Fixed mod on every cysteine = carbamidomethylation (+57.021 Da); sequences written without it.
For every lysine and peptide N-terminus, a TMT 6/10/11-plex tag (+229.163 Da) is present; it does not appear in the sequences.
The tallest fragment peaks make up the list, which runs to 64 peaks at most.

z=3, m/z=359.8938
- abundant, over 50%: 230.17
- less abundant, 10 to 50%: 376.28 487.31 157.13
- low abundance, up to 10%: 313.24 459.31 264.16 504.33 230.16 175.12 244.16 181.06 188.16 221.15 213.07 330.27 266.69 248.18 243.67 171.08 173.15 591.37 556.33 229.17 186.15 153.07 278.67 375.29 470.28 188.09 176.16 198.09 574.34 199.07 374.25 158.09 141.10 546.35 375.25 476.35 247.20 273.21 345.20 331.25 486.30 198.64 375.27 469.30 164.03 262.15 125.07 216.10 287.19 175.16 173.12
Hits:
#1 SGLSAGK 0.60
#2 ASVSGAK 0.10
#3 anything else 0.30
More than one sequence is compatible with the scan.
Annotation, taking the likeliest candidate: {"198.09": "SAG-18 internal", "216.10": "SAG internal", "230.17": "cleaved tag", "244.16": "y3-17^2+", "376.28": "y1", "459.31": "a3", "469.30": "b3-18", "487.31": "b3", "504.33": "y3", "546.35": "a4", "556.33": "b4-18", "574.34": "b4", "591.37": "y4"}

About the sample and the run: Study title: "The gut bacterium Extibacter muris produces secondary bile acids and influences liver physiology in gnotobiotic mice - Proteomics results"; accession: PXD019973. The sample under study is from Mus musculus. Sample details: material: liver. Proteolysis: trypsin. Measured on Q Exactive HF.